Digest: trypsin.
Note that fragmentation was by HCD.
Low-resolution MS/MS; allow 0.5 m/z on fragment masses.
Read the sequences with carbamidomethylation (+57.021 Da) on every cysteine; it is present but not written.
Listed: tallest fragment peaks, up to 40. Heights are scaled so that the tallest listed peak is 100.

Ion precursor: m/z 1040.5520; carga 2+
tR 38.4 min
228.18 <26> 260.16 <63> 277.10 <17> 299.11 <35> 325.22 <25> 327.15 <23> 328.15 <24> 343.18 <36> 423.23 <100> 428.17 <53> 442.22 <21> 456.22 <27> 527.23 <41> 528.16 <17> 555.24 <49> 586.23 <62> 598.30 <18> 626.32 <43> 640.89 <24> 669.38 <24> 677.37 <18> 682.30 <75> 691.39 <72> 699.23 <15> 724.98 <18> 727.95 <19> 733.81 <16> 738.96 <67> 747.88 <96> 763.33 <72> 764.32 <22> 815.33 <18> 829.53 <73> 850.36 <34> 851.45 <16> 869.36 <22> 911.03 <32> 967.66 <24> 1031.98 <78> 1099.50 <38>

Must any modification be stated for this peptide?
Nope.

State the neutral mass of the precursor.
Result 2079.089 Da; calc: (m/z − 1.00728) × 2.

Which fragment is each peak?
260.16 -> y2, 423.23 -> y3, 586.23 -> y4, 699.23 -> y5, 1099.50 -> y10, 727.95 -> y13²⁺, 869.36 -> y16²⁺, 228.18 -> b2, 343.18 -> b3, 456.22 -> b4, 555.24 -> b5, 626.32 -> b6, 850.36 -> b8, 640.89 -> b13²⁺, 691.39 -> b14²⁺, 747.88 -> b15²⁺, 829.53 -> b16²⁺, 911.03 -> b17²⁺, 325.22 -> b3-H2O, 428.17 -> a4, 598.30 -> a6, 763.33 -> b7 or y14²⁺, 967.66 -> b18²⁺ or y18-H2O²⁺, 851.45 -> b8 13C

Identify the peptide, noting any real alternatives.
KVDIVAHSMGGANTLYYIK (99%)

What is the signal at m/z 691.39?
The peak at m/z 691.39 belongs to b14²⁺, i.e. the first 14 residues (KVDIVAHSMGGANT), charge 2+.